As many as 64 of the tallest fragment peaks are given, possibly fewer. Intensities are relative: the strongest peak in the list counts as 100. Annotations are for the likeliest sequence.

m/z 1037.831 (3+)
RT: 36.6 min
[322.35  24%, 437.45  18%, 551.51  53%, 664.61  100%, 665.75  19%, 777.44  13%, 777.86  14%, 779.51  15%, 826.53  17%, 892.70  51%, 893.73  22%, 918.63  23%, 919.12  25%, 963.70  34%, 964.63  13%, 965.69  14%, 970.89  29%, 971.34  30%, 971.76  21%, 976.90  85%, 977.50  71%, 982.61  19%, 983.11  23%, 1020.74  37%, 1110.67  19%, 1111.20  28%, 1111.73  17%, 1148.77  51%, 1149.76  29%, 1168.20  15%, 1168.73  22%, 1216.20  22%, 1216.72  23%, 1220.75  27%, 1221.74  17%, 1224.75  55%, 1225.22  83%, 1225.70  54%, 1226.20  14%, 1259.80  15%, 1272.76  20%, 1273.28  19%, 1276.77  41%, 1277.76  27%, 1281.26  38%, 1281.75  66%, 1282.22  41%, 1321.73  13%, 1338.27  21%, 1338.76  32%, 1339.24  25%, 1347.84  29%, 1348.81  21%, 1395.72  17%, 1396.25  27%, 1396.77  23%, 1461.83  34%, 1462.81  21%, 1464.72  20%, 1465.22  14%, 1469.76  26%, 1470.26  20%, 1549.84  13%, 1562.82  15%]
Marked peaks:
ion	m/z
y2 +FR	322.35
y3 +D	437.45
y4 +N	551.51
y5 +L	664.61
y6 +I	777.86
y7 +D	892.70
y8 +Q	1020.74
y9 +Q	1148.77
y10 +Q	1276.77
y11 +A	1347.84
y12 +N	1461.83
y13 +T	1562.82
y26^3	976.90
b10	963.70
b12 +AW	1220.75
b13 +T	1321.73
b15 +DL	1549.84
b18^2 +TNA	918.63
b19^2 +Q	982.61
b21^2 +QQ	1110.67
b22^2 +D	1168.20
b23^2 +I	1224.75
b24^2 +L	1281.26
b25^2 +N	1338.27
b26^2 +D	1395.72
y10-NH3	1259.80
y5 M+1	665.75
y7 M+1	893.73
b10 M+1	964.63
y9 M+1	1149.76
b12 M+1	1221.74
y10 M+1	1277.76
y11 M+1	1348.81
y12 M+1	1462.81
Interpretation: AIPGHESDGVAWTDLTNAQQQDILNDFR (prob. 99%)
Elemental formula: C134H203N39O47
Calculated mass: 3110.4694 Da
Bond coverage: 16 of 27
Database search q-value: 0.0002
Species: Bifidobacterium longum
Precursor neutral mass: 3110.471 Da
Order taken from the database: A1-I2, P3-V10, A11-W12, D14-L15, F27-R28

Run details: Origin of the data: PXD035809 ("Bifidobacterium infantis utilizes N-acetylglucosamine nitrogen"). The study covers Bifidobacterium longum subsp. infantis and Bifidobacterium longum subsp. infantis ATCC 15697 = JCM 1222 = DSM 20088. Conditions of this sample: strain: ATCC 15697 (UMA 272); material: cells; medium: modified MRS with L-cysteine 0.03% only; time: mid-exponential phase. The proteins were cleaved with trypsin. Acquisition instrument: Orbitrap Fusion. Fragment tolerance: 0.5 m/z.